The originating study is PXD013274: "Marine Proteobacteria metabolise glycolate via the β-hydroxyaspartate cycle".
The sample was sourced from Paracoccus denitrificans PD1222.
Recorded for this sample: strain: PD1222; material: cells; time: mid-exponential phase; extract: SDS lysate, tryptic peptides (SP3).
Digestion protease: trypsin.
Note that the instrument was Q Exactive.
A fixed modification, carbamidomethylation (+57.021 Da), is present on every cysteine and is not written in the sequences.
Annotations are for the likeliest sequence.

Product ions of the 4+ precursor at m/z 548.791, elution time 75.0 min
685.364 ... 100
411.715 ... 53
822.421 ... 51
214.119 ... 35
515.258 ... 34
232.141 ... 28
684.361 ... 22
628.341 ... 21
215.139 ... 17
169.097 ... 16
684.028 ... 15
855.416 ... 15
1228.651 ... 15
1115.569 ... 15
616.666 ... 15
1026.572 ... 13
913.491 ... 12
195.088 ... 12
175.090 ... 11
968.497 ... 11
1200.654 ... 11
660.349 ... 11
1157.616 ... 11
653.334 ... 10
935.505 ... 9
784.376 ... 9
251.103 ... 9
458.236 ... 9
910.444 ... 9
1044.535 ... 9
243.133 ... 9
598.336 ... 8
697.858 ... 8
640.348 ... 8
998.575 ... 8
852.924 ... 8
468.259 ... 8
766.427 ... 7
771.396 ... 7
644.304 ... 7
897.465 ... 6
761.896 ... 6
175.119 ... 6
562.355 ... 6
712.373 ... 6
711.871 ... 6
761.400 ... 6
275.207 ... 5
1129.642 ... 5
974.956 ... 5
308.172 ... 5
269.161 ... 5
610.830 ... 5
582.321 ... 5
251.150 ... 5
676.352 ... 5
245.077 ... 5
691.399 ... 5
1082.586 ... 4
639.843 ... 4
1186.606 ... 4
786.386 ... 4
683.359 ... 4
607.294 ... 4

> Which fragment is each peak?
175.119 [y1 +R] | 232.141 [y2 +G] | 458.236 [y4 +PE] | 628.341 [y6 +LG] | 685.364 [y7 +G] | 822.421 [y8 +H] | 411.715 [y8(2+)] | 935.505 [y9 +I] | 468.259 [y9(2+)] | 1082.586 [y10 +F] | 598.336 [y11(2+) +I] | 684.361 [y13(2+) +GD] | 761.400 [y15(2+) +PG] | 616.666 [y18(3+) +GLR] | 660.349 [y19(3+) +M] | 684.028 [y20(3+) +A] | 214.119 [b3 +AAA] | 195.088 [int(HG)] | 251.150 [int(IH)] | 308.172 [int(IHG)] | 761.896 [y15(2+) M+1]

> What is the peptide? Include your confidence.
AAAMGLRPGGDIFIHGLGPEGR, confident

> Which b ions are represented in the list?
b3.

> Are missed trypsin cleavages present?
No site was missed.

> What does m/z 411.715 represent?
Peak at m/z 411.715, assigned y8(2+): the last 8 residues (HGLGPEGR), charge 2+.

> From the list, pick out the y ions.
y1, y2, y4, y6, y7, y8, y9, y10, y11, y13, y15, y18, y19 and y20.